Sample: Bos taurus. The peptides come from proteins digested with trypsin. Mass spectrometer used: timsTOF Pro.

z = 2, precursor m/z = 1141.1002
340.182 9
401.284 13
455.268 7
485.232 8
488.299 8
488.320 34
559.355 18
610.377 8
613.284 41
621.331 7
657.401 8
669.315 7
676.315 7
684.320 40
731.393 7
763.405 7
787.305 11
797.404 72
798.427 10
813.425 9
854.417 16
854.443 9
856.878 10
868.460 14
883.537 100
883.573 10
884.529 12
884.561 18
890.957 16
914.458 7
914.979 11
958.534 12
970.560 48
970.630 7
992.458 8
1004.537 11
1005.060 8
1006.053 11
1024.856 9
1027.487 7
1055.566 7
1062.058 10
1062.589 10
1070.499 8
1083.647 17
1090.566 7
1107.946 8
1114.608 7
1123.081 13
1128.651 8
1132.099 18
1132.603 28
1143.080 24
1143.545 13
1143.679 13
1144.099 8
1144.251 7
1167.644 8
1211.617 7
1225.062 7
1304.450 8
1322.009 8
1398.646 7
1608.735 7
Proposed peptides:
#1 ASDPLEALGSEGALSPGGLASLLR	99%
PTMs: none; Chemical formula: C98H165N27O35; Intensity explained: 51%; Cleavages seen: 13 of 23; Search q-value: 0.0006; Precursor neutral mass: 2280.186 Da; Termini: one end was not made by the enzyme; Residues whose order the peaks leave open: A1-S2, P4-E6, S10-E11, G12-A13, P16-L19, L22-R24
Ions assigned: 401.284 (y(3)), 488.320 (y(4)), 559.355 (y(5)), 883.537 (y(9)), 970.560 (y(10)), 1083.647 (y(11)), 1004.537 (y(21)^2), 1062.058 (y(22)^2), 613.284 (b(6)), 684.320 (b(7)), 797.404 (b(8)), 854.417 (b(9)), 1070.499 (b(11)), 1132.099 (precursor-H2O^2), 1132.603 (precursor-NH3^2)